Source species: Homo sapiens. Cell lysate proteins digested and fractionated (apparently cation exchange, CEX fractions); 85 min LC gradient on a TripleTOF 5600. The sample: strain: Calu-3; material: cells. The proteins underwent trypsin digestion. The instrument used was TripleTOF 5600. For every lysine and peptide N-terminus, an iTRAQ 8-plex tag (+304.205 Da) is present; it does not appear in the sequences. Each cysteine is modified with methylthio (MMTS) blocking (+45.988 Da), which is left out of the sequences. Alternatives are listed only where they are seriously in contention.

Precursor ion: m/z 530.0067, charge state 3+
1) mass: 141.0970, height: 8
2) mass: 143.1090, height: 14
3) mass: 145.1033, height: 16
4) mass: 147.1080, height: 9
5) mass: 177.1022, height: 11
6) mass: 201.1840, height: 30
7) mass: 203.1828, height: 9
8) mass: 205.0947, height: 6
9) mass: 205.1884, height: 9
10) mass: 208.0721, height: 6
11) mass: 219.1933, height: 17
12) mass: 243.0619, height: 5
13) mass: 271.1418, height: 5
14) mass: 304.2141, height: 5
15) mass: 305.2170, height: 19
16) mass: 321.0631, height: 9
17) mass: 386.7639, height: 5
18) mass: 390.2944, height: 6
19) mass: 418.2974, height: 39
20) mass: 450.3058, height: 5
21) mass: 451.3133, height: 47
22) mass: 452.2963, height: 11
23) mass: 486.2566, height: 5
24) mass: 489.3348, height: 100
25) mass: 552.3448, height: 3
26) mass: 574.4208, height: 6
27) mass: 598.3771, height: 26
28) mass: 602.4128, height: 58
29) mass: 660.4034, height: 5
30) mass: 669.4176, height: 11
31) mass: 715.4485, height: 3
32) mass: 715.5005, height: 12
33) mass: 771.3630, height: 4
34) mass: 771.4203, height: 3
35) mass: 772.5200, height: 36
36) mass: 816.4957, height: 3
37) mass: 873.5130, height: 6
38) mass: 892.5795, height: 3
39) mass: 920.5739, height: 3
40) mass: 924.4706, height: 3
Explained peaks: 451.3133 y1 +K, 598.3771 y2 +F, 669.4176 y3 +A, 816.4957 y4 +F, 873.5130 y5 +G, 418.2974 b1 +I, 489.3348 b2 +A, 602.4128 b3 +I, 715.5005 b4 +L, 772.5200 b5 +G, 390.2944 a1, 574.4208 a3, 177.1022 int GF-CO, 205.0947 int GF
Match: IAILGFAFK (confident, 99%)
Error: -1.7 ppm
Bond coverage: 8 of 8
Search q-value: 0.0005
Protein: UDP-glucose 6-dehydrogenase (UGDH, O60701)
Organism: Homo sapiens
Measured neutral mass: 1586.998 Da
Order taken from the database: none